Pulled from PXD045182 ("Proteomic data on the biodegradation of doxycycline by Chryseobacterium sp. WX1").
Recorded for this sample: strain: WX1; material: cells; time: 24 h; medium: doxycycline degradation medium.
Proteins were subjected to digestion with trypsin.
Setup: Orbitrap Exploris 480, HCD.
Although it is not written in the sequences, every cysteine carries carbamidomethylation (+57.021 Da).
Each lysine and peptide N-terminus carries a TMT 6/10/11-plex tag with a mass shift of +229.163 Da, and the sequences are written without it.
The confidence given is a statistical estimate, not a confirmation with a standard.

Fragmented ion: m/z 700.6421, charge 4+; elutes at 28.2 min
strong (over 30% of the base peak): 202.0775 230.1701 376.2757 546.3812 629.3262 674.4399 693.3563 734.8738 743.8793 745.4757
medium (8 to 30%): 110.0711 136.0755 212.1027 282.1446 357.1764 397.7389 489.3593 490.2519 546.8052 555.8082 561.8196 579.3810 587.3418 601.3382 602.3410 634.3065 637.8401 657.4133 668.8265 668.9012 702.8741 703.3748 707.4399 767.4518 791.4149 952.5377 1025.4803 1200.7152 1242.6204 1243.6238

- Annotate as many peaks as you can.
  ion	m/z
y1 +K	376.2757
y2 +I	489.3593
y3 +G	546.3812
y4 +Q	674.4399
y5 +A	745.4757
y10	1200.7152
b3 +IVH	579.3810
b4 +Q	707.4399
b5(2+) +S	397.7389
b7 +SA	952.5377
b9(2+) +TG	555.8082
b10(2+) +M[Oxidation]	629.3262
b11(2+) +Q	693.3563
b12(2+) +T	743.8793
b9-18(2+)	546.8052
b12-18(2+)	734.8738
b13-18(2+)	791.4149
int PTTG	357.1764
Imm-H	110.0711
intact tag	230.1701

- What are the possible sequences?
  1. IVHQSSATGM[Oxidation]QTIPTTGVAQGIK 99%

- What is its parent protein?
  3-methyl-2-oxobutanoate dehydrogenase (2-methylpropanoyl-transferring) (EU348_08400, A0A411DLE1, Chryseobacterium indologenes), residues 117 to 139.

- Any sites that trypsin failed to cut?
  No.

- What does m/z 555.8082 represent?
  The m/z 555.8082 peak is b9(2+), meaning the first 9 residues (IVHQSSATG), charge 2+.

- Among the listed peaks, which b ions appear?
  b3, b4, b5, b7, b9, b10, b11 and b12.